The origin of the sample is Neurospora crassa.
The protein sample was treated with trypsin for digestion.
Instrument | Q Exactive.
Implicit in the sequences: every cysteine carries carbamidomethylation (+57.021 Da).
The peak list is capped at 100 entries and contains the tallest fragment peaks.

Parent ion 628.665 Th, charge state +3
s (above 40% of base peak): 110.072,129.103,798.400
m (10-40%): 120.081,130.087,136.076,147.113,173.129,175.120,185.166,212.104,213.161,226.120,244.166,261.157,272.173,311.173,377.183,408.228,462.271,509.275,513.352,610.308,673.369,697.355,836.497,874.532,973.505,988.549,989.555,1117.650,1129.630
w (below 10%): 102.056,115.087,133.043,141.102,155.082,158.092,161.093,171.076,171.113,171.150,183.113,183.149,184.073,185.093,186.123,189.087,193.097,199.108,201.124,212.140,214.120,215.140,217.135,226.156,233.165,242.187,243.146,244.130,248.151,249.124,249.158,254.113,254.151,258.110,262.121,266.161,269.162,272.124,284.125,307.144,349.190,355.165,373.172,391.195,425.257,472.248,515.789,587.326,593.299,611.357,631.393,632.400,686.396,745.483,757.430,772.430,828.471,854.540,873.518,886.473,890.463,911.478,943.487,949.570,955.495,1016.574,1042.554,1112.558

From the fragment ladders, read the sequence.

The precursor ion (m/z 628.665, charge 3+) has a neutral mass of 1882.973 Da.

y ladder, starting at 19.018 for water plus a proton, read from the C-terminus:
y1 147.113: +128.095 = K
y2 261.157: +114.044 = N
y3 408.228: +147.071 = F
y4 509.275: +101.047 = T
y5 610.308: +101.033 = T
y6 697.355: +87.047 = S
y7 798.400: +101.045 = T
y8 911.478: +113.078 = L/I
y 1112.558: +201.080 = perhaps N + S (order unknown)
How far from the last y ion to MH+? 771.42 = a gap, not read here

Stepping through the b ions from the N-terminus, beginning from a proton (1.007):
b2 242.187: +241.180 = perhaps K + L/I (order unknown)
b4 462.271: +220.084 = perhaps G + Y (order unknown)
b6 673.369: +211.098 = perhaps N + P (order unknown)
b7 772.430: +99.061 = V
b 886.473: +114.043 = a mass that would fit N, or G + G
b 973.505: +87.032 = S

Combined: (241.180 Da)(220.084 Da)(211.098 Da)V(114.043 Da)SLTSTTFNK. These steps give only the mass of each gap. L = Leu or Ile.

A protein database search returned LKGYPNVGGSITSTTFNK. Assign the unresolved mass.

The gap of 241.180 is LK, calculated 241.179.
The gap of 220.084 is GY, calculated 220.085.
The gap of 211.098 is PN, calculated 211.096.
The gap of 114.043 is GG, calculated 114.043.
Peptide mass: 1882.979 Da (calculated).

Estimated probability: 0.99
Peak annotations:
* 120.08 = immonium F
* 129.10 = y1-H2O
* 130.09 = y1-NH3
* 136.08 = immonium Y
* 141.10 = b3-H2O^2+
* 147.11 = y1
* 214.12 = internal-VGG
* 242.19 = b2
* 243.15 = y2-H2O
* 244.13 = y2-NH3
* 261.16 = y2
* 311.17 = internal-PNV
* 349.19 = internal-KGY
* 391.20 = y3-NH3
* 408.23 = y3
* 462.27 = b4
* 509.28 = y4
* 593.30 = y5-NH3
* 610.31 = y5
* 673.37 = b6
* 697.36 = y6
* 772.43 = b7
* 798.40 = y7
* 886.47 = b9
* 911.48 = y8
* 955.50 = b10-H2O
* 973.51 = b10
* 1112.56 = y11